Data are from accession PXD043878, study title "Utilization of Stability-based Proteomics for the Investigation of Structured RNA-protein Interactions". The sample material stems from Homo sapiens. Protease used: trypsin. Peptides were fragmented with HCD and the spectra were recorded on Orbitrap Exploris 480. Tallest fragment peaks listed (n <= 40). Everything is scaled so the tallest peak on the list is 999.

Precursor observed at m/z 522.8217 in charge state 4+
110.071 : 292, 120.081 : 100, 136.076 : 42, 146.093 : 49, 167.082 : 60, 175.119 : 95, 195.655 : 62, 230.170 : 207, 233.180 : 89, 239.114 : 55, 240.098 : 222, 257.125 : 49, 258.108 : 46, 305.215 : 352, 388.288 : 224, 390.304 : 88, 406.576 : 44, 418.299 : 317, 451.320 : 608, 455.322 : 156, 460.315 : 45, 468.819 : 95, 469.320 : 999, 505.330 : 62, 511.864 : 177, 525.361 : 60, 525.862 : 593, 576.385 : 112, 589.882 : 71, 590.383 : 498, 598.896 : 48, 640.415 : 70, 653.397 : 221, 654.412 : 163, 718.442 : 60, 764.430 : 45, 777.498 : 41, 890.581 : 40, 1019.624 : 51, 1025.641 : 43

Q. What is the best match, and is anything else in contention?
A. {"[+304.2071]-ISK[+304.2071]LEQQMAK[+304.2071]": "99%"}

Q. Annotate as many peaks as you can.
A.
| m/z | ion |
|---|---|
| 240.098 | EQ-H2O internal |
| 257.125 | QQ internal |
| 258.108 | EQ internal |
| 305.215 | whole tag |
| 390.304 | a1+ |
| 418.299 | b1+ |
| 451.320 | y1+ |
| 460.315 | b3-H2O++ |
| 469.320 | b3++ |
| 505.330 | b2+ |
| 525.862 | b4++ |
| 590.383 | b5++ |
| 653.397 | y3+ |
| 654.412 | b6++ |
| 718.442 | b7++ |
| 764.430 | y4-NH3+ |

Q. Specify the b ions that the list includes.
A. b1, b2, b3, b4, b5, b6 and b7.

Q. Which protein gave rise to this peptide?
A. Coronin-1C (CORO1C, Q9ULV4), residues 462 to 471.

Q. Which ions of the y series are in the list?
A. y1 and y3.